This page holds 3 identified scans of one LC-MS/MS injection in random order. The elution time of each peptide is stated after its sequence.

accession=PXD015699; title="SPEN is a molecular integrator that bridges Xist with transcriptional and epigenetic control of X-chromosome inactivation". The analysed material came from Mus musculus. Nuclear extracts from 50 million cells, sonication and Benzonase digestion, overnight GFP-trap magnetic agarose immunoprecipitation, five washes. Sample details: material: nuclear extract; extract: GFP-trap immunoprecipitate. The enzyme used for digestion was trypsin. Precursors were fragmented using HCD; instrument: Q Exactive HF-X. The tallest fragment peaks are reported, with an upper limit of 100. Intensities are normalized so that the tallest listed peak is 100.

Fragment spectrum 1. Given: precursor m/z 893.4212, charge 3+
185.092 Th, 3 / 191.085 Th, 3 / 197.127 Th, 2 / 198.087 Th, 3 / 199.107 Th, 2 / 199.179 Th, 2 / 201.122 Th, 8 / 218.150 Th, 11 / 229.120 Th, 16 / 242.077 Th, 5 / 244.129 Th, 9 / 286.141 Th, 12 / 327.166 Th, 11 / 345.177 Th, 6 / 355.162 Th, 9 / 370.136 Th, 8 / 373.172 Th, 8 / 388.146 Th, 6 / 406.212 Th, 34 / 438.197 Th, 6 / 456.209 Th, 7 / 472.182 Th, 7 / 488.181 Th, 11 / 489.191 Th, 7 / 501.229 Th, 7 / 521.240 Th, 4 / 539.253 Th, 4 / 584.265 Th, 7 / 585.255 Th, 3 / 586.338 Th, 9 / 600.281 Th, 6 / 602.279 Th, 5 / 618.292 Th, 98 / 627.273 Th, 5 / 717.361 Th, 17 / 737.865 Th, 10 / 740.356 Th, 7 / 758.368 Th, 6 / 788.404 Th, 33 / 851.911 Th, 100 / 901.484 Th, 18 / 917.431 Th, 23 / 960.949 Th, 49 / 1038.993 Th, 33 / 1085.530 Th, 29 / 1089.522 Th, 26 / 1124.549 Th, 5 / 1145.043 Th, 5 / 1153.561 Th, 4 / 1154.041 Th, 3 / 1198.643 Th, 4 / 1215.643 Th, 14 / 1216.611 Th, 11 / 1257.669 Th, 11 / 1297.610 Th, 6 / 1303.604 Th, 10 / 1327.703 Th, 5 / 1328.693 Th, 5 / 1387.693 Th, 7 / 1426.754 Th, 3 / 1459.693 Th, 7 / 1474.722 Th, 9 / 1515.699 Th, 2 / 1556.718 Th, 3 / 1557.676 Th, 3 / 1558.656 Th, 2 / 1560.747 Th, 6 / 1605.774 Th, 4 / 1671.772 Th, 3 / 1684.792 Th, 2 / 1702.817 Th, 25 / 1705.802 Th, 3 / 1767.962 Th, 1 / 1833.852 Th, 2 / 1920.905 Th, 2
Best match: LDGSQTGVSMPMSGN[+0.9840]GEKLAVPDGMAK
ID confidence: confident
Assigned peaks: 197.13 [VP internal], 201.12 [a2], 218.15 [y2], 229.12 [b2], 244.13 [GVS internal], 286.14 [b3], 345.18 [a4], 355.16 [b4-H2O], 373.17 [b4], 388.15 [DGSQ internal], 406.21 [y4], 488.18 [PMSGN[+0.9840] internal], 501.23 [b5], 521.24 [y5], 584.27 [b6-H2O], 585.26 [b6-NH3], 600.28 [y6-H2O], 602.28 [b6], 618.29 [y6], 717.36 [y7], 737.87 [y15++], 740.36 [b8-H2O], 758.37 [b8], 788.40 [y8], 851.91 [y17++], 901.48 [y9], 917.43 [y18++], 960.95 [y19++], 1038.99 [y21++], 1089.52 [y22++], 1145.04 [y23-NH3++], 1215.64 [y12], 1387.69 [y14], 1474.72 [y15], 1605.77 [y16], 1684.79 [y17-H2O], 1702.82 [y17], 1833.85 [y18], 1920.91 [y19]
Recorded at 64.4 min

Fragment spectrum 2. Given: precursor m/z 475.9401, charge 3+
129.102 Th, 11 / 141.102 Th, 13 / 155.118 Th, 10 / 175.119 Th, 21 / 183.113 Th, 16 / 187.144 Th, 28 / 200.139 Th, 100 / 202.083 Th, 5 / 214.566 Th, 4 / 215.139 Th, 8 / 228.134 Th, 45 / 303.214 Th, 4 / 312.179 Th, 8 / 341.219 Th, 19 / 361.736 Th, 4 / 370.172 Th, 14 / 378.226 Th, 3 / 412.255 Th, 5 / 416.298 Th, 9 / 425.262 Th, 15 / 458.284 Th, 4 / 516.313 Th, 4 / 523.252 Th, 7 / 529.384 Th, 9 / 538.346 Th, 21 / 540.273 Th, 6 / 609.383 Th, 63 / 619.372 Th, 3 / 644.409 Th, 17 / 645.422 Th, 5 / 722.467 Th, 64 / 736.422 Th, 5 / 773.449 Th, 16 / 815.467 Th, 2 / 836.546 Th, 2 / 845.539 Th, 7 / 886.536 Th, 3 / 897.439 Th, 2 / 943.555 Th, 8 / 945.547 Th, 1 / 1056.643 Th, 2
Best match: PASNLGLEDIIRK
ID confidence: confident
Assigned peaks: 129.10 [y1-H2O], 141.10 [a2], 200.14 [y3-NH3++], 202.08 [SN internal], 228.13 [a3], 303.21 [y2], 370.17 [b4], 378.23 [y6-H2O++], 416.30 [y3], 523.25 [b6-NH3], 529.38 [y4], 540.27 [b6], 644.41 [y5], 773.45 [y6], 886.54 [y7], 897.44 [b9], 943.56 [y8], 1056.64 [y9]
Recorded at 52.7 min

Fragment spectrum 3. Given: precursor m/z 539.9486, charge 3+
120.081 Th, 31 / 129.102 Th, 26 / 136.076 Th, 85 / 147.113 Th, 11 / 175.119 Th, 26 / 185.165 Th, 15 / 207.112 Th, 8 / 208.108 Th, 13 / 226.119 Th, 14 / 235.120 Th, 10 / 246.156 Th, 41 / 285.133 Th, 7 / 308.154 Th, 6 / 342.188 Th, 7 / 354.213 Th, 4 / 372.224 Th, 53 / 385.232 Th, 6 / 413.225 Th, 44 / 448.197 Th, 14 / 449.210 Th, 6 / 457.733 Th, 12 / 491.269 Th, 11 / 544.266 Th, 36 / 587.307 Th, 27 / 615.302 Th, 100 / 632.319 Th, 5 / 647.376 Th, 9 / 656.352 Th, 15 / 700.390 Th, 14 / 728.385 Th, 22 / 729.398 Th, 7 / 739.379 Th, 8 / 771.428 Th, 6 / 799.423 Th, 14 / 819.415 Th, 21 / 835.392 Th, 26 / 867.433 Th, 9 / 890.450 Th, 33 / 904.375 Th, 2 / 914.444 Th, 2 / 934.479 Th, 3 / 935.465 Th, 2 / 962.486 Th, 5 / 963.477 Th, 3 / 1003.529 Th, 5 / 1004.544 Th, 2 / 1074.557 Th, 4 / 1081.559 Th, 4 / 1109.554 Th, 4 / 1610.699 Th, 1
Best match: RGQAMAIAYFHPQK
ID confidence: confident
Assigned peaks: 120.08 [immonium F], 129.10 [y1-H2O], 136.08 [immonium Y], 147.11 [y1], 226.12 [PQ internal], 235.12 [HP internal], 285.13 [FH internal], 308.15 [b6++], 342.19 [b3], 354.21 [y3-H2O], 372.22 [y3], 385.23 [a4], 413.23 [b4], 448.20 [YFH internal], 491.27 [y4-H2O], 544.27 [b5], 587.31 [a6], 615.30 [b6], 656.35 [y5], 700.39 [a7], 728.39 [b7], 771.43 [a8], 799.42 [b8], 819.42 [y6], 890.45 [y7], 962.49 [b9], 1003.53 [y8], 1081.56 [a10], 1109.55 [b10]
Recorded at 36.0 min